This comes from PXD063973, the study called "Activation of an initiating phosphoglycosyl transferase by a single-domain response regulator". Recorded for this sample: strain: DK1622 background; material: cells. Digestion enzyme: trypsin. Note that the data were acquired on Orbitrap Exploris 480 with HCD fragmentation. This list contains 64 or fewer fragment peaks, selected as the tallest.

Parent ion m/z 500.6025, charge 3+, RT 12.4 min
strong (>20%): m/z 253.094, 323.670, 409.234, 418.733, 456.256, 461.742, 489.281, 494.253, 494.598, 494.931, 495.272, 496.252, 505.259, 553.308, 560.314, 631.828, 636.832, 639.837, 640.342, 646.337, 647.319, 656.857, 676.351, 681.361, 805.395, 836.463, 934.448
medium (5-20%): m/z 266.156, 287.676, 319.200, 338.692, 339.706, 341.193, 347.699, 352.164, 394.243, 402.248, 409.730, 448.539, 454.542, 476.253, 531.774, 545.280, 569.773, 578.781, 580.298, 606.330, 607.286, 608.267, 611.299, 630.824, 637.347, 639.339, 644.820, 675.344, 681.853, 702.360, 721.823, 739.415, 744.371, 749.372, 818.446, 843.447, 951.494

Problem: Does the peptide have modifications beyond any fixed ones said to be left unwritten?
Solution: No, none.

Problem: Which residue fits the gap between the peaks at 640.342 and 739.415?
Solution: The observed gap, 99.073, agrees with the residue mass of valine (V), 99.068.

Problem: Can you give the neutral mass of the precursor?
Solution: The neutral mass is 1498.786 Da, from (m/z − 1.00728) × 3.

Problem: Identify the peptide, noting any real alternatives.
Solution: QVIAHDPVSPHTAK, very high

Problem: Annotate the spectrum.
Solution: 253.094 is internal-HD, 266.156 is b5-H2O 2+, 319.200 is y3, 323.670 is b6-H2O 2+, 394.243 is b4-H2O, 409.730 is y8-H2O 2+, 418.733 is y8 2+, 456.256 is y4, 476.253 is y9 2+, 494.598 is precursor-H2O 3+, 494.931 is precursor-NH3 3+, 553.308 is y5, 580.298 is y11 2+, 636.832 is y12 2+, 640.342 is y6, 646.337 is b6-H2O, 647.319 is b6-NH3, 739.415 is y7, 744.371 is b7-NH3, 818.446 is y8-H2O, 836.463 is y8, 843.447 is b8-NH3, 934.448 is y9-NH3, 951.494 is y9

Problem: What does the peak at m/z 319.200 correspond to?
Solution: Peak m/z 319.200 -> y3: the last 3 residues (TAK), charge 1+.

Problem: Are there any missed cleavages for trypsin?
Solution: None.

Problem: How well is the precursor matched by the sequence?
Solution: The computed m/z is 500.6037; the error is therefore -2.4 ppm.

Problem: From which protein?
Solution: UDP-glucose 6-dehydrogenase (MXAN_1048, Q1DDG4), residues 345 to 358.